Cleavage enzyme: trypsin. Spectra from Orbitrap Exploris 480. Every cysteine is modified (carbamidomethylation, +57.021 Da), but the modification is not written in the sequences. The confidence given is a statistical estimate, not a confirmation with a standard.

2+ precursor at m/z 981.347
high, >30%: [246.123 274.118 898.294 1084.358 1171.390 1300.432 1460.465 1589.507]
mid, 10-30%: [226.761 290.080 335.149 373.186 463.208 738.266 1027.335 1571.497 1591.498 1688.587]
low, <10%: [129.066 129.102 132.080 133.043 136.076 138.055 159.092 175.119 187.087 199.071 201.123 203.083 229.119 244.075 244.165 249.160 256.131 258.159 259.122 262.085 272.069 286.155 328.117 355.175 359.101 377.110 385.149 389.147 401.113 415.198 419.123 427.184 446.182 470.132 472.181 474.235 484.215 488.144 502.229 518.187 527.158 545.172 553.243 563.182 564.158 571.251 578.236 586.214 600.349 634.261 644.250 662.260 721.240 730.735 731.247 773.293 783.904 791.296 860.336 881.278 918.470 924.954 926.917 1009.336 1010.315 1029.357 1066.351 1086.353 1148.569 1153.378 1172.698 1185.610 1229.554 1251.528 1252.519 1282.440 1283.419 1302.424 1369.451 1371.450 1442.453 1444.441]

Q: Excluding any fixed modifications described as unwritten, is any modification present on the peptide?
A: No, there is none to report.

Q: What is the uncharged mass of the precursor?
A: 1960.679 Da [(m/z − 1.00728) × 2].

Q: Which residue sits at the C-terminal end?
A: It is arginine (R).

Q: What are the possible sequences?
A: SWVECESGECCDQCR
Assignment confidence: 99%

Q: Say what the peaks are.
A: y1 at 175.119 | y2 at 335.149 | y3 at 463.208 | y4 at 578.236 | y5 at 738.266 | y6 at 898.294 | y7 at 1027.335 | y8 at 1084.358 | y9 at 1171.390 | y10 at 1300.432 | y11 at 1460.465 | y11^2 at 730.735 | y12 at 1589.507 | y13 at 1688.587 | b2 at 274.118 | b3 at 373.186 | b4 at 502.229 | b5 at 662.260 | b6 at 791.296 | y3-NH3 at 446.182 | y5-NH3 at 721.240 | y7-H2O at 1009.336 | y7-NH3 at 1010.315 | y8-H2O at 1066.351 | y9-H2O at 1153.378 | y11-H2O at 1442.453 | y12-H2O at 1571.497 | b3-H2O at 355.175 | b4-H2O at 484.215 | b5-H2O at 644.250 | b6-H2O at 773.293 | a2 at 246.123 | a4 at 474.235 | a5 at 634.261 | internal VE-CO at 201.123 | internal VE at 229.119 | internal WV-CO at 258.159 | internal EC-CO at 262.085 | internal EC-H2O at 272.069 | internal WV at 286.155 | internal EC at 290.080 | internal CES-H2O at 359.101 | internal CES at 377.110 | internal VEC at 389.147 | internal ECE-H2O at 401.113 | internal WVE at 415.198 | internal ECE at 419.123 | internal VECE at 518.187 | internal CCDQ at 564.158 | Imm-C(cam) at 133.043 | Imm-W at 159.092

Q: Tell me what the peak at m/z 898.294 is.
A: The peak at m/z 898.294 belongs to y6, i.e. the last 6 residues (CCDQCR), charge 1+.

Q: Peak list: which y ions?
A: y1, y2, y3, y4, y5, y6, y7, y8, y9, y10, y11, y12 and y13.

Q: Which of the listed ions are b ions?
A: b2, b3, b4, b5 and b6.

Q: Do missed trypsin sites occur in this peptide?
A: No.